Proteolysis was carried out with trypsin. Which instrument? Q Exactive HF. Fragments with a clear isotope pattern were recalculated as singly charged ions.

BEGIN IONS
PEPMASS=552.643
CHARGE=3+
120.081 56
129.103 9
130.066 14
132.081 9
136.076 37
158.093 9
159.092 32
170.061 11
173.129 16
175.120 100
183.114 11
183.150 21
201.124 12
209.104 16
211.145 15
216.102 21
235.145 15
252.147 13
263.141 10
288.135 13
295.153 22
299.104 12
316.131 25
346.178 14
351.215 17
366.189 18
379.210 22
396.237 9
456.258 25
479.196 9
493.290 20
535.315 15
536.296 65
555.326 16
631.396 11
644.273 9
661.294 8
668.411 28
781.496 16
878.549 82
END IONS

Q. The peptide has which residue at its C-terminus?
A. It is lysine (K).

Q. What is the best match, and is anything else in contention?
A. WEYVTVPLLVHATK
Reliability: confident, 99%

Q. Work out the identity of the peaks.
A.
- y4, 456.258
- y5, 555.326
- y6, 668.411
- y7, 781.496
- y8, 878.549
- b2, 316.131
- b3, 479.196
- y1-H2O, 129.103
- b5-H2O, 661.294
- a2, 288.135
- internal-PLLVHA, 631.396
- Imm-Y, 136.076
- Imm-W, 159.092